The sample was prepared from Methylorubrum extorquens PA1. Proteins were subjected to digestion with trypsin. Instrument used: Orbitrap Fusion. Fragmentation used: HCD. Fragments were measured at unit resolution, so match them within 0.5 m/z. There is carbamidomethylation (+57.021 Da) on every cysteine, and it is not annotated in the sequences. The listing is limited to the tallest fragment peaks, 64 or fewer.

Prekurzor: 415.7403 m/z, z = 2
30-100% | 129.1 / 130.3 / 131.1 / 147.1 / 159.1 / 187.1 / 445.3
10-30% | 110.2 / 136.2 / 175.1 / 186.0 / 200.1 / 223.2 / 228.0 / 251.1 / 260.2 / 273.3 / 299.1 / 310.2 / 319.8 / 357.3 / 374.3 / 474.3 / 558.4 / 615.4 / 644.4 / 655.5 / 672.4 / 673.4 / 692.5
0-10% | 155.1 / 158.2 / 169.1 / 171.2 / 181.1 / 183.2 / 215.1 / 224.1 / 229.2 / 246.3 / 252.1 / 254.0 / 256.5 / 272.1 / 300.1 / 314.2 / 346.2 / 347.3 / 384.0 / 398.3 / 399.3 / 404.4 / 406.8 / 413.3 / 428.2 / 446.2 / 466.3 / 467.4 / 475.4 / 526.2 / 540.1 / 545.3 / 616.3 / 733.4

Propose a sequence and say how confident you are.
SANIANLK
How sure: 99%

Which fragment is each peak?
* 129.1 = y1-H2O
* 131.1 = a2
* 147.1 = y1
* 159.1 = b2
* 223.2 = y4++
* 260.2 = y2
* 374.3 = y3
* 406.8 = precursor-H2O++
* 428.2 = y4-NH3
* 445.3 = y4
* 446.2 = y4 isotope
* 558.4 = y5
* 672.4 = y6
* 673.4 = y6 isotope